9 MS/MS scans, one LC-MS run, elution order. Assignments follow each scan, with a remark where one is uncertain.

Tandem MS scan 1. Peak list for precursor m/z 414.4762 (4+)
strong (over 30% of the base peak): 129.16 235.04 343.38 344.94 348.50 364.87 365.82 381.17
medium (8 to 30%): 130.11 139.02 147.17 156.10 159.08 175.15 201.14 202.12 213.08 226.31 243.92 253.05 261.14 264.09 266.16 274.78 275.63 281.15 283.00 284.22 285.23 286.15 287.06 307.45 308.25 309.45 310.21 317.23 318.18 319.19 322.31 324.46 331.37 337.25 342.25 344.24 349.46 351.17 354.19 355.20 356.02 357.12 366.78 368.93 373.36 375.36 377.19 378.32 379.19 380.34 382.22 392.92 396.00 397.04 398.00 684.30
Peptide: RKS[Phospho]PPLVISESPHK
Probability correct: 0.90
Alternatives: RKSPPLVISES[Phospho]PHK, 0.05
Precursor mass error: +9.3 ppm; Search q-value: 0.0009; Observed mass: 1653.876 Da
Annotated peaks, assuming the first: y(3)+ (381.17) | a(1)+ or y(1)-H2O+ (129.16) | y(2)+ (284.22) | y(1)+ (147.17) | y(6)+ (684.30)

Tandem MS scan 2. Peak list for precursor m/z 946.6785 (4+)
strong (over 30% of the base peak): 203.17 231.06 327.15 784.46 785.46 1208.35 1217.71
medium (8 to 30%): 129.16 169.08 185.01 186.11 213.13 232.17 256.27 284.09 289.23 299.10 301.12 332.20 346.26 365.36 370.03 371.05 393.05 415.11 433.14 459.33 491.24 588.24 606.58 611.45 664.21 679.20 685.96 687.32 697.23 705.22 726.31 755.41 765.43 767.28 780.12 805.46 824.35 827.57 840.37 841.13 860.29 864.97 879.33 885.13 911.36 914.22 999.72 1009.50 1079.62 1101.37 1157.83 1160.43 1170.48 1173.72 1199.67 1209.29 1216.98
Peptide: TETT[Phospho]PDNVGQDIPVNAHSVHEEC[Carbamidomethyl]SSNTPVEINGR
Probability correct: 0.70
Alternatives: TETTPDNVGQDIPVNAHS[Phospho]VHEEC[Carbamidomethyl]SSNTPVEINGR, 0.10
Observed mass: 3782.685 Da
Annotated peaks, assuming the first: y(7)+ (784.46) | b(2)+ (231.06) | a(2)+ (203.17) | y(7)+ isotope (785.46) | y(6)+ (687.32) | y(5)+ (588.24) | y(4)+ (459.33) | y(22)++ or b(22)-H2O++ (1216.98) | y(3)+ (346.26) | b(2)-H2O+ (213.13) | b(8)-H3PO4+ (840.37) | b(4)-H3PO4+ (415.11) | y(7)-NH3+ (767.28) | a(6)+ (697.23) | b(3)+ (332.20) | y(11)+ (1173.72)

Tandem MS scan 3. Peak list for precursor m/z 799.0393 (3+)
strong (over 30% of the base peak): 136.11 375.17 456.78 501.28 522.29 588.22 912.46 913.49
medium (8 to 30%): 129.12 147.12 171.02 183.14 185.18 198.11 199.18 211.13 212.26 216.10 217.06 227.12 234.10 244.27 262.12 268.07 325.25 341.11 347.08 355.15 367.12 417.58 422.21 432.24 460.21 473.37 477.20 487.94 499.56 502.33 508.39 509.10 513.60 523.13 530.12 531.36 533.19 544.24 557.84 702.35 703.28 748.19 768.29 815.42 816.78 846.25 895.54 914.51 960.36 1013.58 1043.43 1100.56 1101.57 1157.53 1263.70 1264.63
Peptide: KS[Phospho]SFGSDGNTAYSTPLNSPGLSK
Probability correct: 0.70
Alternatives: KSS[Phospho]FGSDGNTAYSTPLNSPGLSK, 0.25
Observed mass: 2394.096 Da
Annotated peaks, assuming the first: y(9)+ (912.46) | Imm-Y (136.11) | y(5)+ (501.28) | y(9)+ isotope (913.49) | y(6)+ (588.22) | y(9)++ (456.78) | y(2)+ (234.10) | b(10)++ (531.36) | y(7)+ (702.35) | y(11)+ (1100.56) | y(2)-H2O+ (216.10) | y(8)+ (815.42) | b(2)-H3PO4+ (198.11) | a(3)+ (355.15) | a(2)+ (268.07) | b(9)+ (960.36) | y(5)+ isotope (502.33) | y(11)+ isotope (1101.57) | b(10)-H2O+ (1043.43) | y(1)+ (147.12) | y(10)+ (1013.58) | b(8)+ (846.25) | y(7)+ isotope (703.28) | b(11)-H2O++ (557.84) | y(3)+ (347.08) | b(4)+ (530.12) | y(12)+ (1263.70) | b(17)-H2O++ or y(9)-NH3+ (895.54)

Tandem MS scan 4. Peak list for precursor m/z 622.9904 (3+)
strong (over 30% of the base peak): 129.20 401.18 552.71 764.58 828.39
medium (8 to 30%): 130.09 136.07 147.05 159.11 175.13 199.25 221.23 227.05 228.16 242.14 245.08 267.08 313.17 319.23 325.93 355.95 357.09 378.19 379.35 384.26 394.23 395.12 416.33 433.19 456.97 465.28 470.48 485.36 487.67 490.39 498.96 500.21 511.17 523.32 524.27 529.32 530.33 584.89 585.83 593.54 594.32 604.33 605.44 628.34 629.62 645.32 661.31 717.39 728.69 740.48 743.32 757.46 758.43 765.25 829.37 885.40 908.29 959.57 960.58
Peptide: LKAS[Phospho]SLDLMAEVKPER
Probability correct: 0.65
Alternatives: LKASS[Phospho]LDLMAEVKPER, 0.35
Observed mass: 1865.949 Da
Annotated peaks, assuming the first: y(3)+ (401.18) | y(15)-H3PO4+++ (552.71) | y(14)-H3PO4++ (764.58) | y(7)+ (828.39) | y(5)+ (628.34) | y(8)+ (959.57) | y(4)+ (529.32) | y(10)++ (594.32) | y(1)+ (175.13) | y(7)+ isotope (829.37) | y(6)++ (379.35) | y(6)+ (757.46) | b(2)+ (242.14) | y(8)+ isotope (960.58) | b(3)+ (313.17)

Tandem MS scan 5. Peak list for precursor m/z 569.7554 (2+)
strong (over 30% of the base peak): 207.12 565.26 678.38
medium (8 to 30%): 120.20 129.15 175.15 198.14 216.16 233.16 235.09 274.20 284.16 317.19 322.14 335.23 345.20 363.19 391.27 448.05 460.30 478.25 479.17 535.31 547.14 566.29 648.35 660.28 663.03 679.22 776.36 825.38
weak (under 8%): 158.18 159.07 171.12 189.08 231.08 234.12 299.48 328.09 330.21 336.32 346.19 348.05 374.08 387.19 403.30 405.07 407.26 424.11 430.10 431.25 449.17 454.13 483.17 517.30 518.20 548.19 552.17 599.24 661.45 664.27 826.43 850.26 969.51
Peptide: AGSFLSSS[Phospho]FR
Probability correct: 0.80
Alternatives: AGSFLSS[Phospho]SFR, 0.15
Observed mass: 1137.496 Da
Annotated peaks, assuming the first: y(5)-H3PO4+ (565.26) | y(6)-H3PO4+ (678.38) | y(6)-H3PO4+ isotope (679.22) | y(5)-H3PO4+ isotope (566.29) | b(3)+ (216.16) | a(6)+ (535.31) | Imm-F (120.20) | y(2)+ (322.14) | y(7)-H3PO4+ (825.38) | y(4)-H3PO4+ (478.25) | b(4)-H2O+ (345.20) | a(4)+ (335.23) | b(3)-H2O+ (198.14) | y(6)+ (776.36) | y(5)+ (663.03) | y(3)-H3PO4+ (391.27) | b(2)+ (129.15) | y(1)+ (175.15) | b(4)+ (363.19) | y(7)-H3PO4+ isotope (826.43) | y(1)-NH3+ (158.18) | y(9)-H3PO4+ (969.51)

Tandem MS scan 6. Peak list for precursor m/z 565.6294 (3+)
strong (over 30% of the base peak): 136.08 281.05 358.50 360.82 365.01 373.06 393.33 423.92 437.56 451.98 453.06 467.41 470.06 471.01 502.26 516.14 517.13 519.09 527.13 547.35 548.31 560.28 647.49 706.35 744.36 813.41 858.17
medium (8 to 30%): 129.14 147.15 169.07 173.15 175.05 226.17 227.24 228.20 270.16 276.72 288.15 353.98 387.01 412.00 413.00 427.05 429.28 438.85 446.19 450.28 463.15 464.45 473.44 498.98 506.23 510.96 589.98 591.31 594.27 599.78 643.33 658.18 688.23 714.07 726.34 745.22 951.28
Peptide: RLSIS[Phospho]SLNPSNALSR
Probability correct: 0.55
Alternatives: RLSISS[Phospho]LNPSNALSR, 0.25; RLS[Phospho]ISSLNPSNALSR, 0.20
Observed mass: 1693.866 Da
Annotated peaks, assuming the first: y(7)+ (744.36) | y(7)++ (373.06) | y(6)+ (647.49) | y(5)+ (560.28) | b(8)+ (951.28) | b(2)+ (270.16) | a(1)+ (129.14) | y(4)+ (446.19) | y(7)+ isotope (745.22) | y(1)+ (175.05)

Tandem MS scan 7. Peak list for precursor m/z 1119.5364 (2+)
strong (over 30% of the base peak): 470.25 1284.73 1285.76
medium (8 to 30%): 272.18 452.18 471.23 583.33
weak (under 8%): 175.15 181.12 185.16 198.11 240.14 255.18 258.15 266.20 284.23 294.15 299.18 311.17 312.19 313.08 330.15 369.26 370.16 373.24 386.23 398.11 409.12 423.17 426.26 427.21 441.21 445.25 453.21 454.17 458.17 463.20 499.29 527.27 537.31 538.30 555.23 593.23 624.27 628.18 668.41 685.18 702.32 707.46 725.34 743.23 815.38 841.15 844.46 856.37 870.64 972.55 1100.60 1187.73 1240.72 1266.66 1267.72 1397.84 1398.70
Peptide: TSQS[Phospho]LEDLPSQQNFIPTPR
Probability correct: 0.60
Alternatives: TS[Phospho]QSLEDLPSQQNFIPTPR, 0.25; T[Phospho]SQSLEDLPSQQNFIPTPR, 0.15
Observed mass: 2237.058 Da
Annotated peaks, assuming the first: y(11)+ (1284.73) | y(4)+ (470.25) | y(11)+ isotope (1285.76) | y(2)+ (272.18) | y(4)+ isotope (471.23) | y(5)+ (583.33) | y(4)-H2O+ (452.18) | y(12)+ (1397.84) | b(4)-H3PO4+ (386.23) | y(7)+ (844.46) | y(12)+ isotope (1398.70) | y(2)-NH3+ (255.18) | y(8)+ (972.55) | y(11)-NH3+ (1267.72) | y(10)+ (1187.73) | y(9)+ (1100.60) | b(7)-H3PO4+ (743.23) | y(1)+ (175.15) | b(3)-H2O+ (299.18) | b(8)-H3PO4+ (856.37) | b(6)-H3PO4+ (628.18) | b(5)-H3PO4+ (499.29) | y(3)+ (373.24)

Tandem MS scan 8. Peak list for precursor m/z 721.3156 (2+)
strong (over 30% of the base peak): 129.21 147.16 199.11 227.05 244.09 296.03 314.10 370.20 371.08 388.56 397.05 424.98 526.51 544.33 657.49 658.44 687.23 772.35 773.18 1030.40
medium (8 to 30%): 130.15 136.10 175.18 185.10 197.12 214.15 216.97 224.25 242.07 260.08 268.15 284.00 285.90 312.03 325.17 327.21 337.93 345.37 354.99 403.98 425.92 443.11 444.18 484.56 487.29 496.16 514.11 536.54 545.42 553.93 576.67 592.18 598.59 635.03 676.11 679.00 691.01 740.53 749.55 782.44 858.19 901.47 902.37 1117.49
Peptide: [Acetyl]-S[Phospho]DSEEDLGVQLK
Probability correct: 0.80
Alternatives: [Acetyl]-SDS[Phospho]EEDLGVQLK, 0.20
Observed mass: 1440.617 Da
Annotated peaks, assuming the first: b(2)-H3PO4+ (227.05) | y(5)+ (544.33) | y(3)-H2O+ (370.20) | y(1)+ (147.16) | y(6)+ (657.49) | y(1)-H2O+ (129.21) | b(6)-H3PO4+ (687.23) | y(7)+ (772.35) | b(3)-H3PO4+ (314.10) | y(9)+ (1030.40) | y(10)+ (1117.49) | b(4)-H3PO4+ (443.11) | y(2)+ (260.08) | y(5)+ isotope (545.42) | y(8)+ (901.47) | b(2)+ (325.17) | y(4)+ (487.29)

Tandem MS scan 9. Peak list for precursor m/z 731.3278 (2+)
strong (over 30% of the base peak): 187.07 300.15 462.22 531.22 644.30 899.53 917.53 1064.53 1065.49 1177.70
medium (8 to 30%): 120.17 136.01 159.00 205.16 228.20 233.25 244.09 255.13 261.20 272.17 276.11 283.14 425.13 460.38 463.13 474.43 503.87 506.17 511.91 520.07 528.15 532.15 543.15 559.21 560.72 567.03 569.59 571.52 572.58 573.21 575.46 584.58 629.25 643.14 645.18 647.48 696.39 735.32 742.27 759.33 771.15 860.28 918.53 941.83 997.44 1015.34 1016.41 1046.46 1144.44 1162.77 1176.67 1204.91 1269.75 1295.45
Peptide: DALFGTDIS[Phospho]PSMK
Probability correct: 0.98
Precursor mass error: +10.4 ppm; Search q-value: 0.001; Observed mass: 1460.641 Da
Annotated peaks: y(9)-H3PO4+ (917.53) | b(3)+ (300.15) | b(2)+ (187.07) | y(4)+ (462.22) | y(10)-H3PO4+ (1064.53) | y(10)-H3PO4+ isotope (1065.49) | y(5)-H3PO4+ (531.22) | y(6)-H3PO4+ (644.30) | y(11)-H3PO4+ (1177.70) | a(2)+ (159.00) | y(8)-H3PO4+ (860.28) | y(9)+ (1015.34) | y(7)-H3PO4+ (759.33) | y(2)-NH3+ (261.20) | y(5)-H3PO4+ isotope (532.15) | y(9)-H3PO4+ isotope (918.53) | y(6)-H3PO4+ isotope (645.18) | y(10)-H2O+ (1144.44) | a(3)+ (272.17) | y(5)+ (629.25) | y(4)+ isotope (463.13) | Imm-F (120.17) | y(9)-H2O+ (997.44) | y(6)+ (742.27)

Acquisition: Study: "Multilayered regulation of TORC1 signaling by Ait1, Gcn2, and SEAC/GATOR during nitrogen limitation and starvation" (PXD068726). This one is from Saccharomyces cerevisiae. Proteins reduced/alkylated (TCEP, iodoacetamide), digested with LysC then trypsin, C18 desalted, phosphopeptides enriched with Ti(IV)-IMAC (flow-through kept for total protein); label-free LC-MS/MS on Orbitrap Fusion Lumos. The protein sample was treated with trypsin for digestion. MS used: Orbitrap Fusion Lumos. The fragment scans are low resolution (about ±0.5 m/z).